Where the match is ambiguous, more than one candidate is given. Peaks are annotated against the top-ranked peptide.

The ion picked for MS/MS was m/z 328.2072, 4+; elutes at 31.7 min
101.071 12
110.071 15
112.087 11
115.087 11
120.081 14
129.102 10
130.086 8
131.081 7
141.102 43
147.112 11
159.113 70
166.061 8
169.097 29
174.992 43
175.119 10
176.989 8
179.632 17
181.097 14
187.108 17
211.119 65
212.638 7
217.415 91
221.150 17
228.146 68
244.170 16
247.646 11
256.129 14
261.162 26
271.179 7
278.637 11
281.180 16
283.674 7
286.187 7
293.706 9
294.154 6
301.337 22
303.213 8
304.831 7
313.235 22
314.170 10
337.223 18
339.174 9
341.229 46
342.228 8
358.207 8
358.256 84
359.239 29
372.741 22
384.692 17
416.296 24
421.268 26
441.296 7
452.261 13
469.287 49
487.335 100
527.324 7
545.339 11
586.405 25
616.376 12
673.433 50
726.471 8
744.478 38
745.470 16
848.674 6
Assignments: 101.07 = immonium Q; 112.09 = immonium R-NH3; 129.10 = y1-H2O; 130.09 = y1-NH3; 141.10 = int. PA-CO; 147.11 = y1; 159.11 = int. SV-CO; 169.10 = int. PA; 187.11 = int. SV; 211.12 = b2-NH3; 228.15 = b2; 244.17 = y4++; 256.13 = int. PAS; 281.18 = y8+++; 283.67 = b5++; 286.19 = y2-NH3; 293.71 = y5++; 303.21 = y2; 313.24 = a3; 337.22 = y6++; 341.23 = b3; 372.74 = y7++; 416.30 = y3; 421.27 = y8++; 441.30 = a4; 452.26 = b4-NH3; 469.29 = b4; 487.34 = y4; 586.41 = y5; 673.43 = y6; 726.47 = y7-H2O; 744.48 = y7
Suggested sequence: ARLQPASVALRK [0.99]
Modified residues: none
Molecular formula: C57H104N20O15
Theoretical neutral mass: 1308.7990 Da
Mass error: +0.5 ppm
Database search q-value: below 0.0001
Protein's organism: Mus musculus
Precursor neutral mass: 1308.800 Da
Residues the ladder does not order: A1-R2

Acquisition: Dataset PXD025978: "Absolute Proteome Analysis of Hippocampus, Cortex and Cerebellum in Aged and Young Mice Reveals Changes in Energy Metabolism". The material is from Mus musculus. Recorded for this sample: strain: C57BL/10J; extract: SDS lysate, MED FASP LysC and trypsin digest. enzyme=trypsin. Mass spectrometer Q Exactive HF, fragmentation HCD.